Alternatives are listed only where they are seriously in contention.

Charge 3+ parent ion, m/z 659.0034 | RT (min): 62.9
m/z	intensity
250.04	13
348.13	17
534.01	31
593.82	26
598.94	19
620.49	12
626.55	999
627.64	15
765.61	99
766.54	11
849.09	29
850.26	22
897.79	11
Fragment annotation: b3-H3PO4+ (348.13), y15-H3PO4+++ (534.01), parent-H3PO4+++ (626.55), y14++ (765.61)
Sequences that fit: {"T[Phospho]PS[Phospho]PPPPILEDIILGKK": "uncertain"}
Measured neutral mass: 1973.988 Da

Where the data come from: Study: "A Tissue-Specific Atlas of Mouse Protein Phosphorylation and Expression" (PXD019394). The sample comes from Mus musculus. Sample conditions: run type: fraction series; material: testis; extract: phosphopeptides, SCX-IMAC enrichment; fraction: 4. Digestion of the proteins employed trypsin. MS instrument: LTQ Orbitrap | fragmentation: CID. Low-resolution MS/MS; allow 0.5 m/z on fragment masses.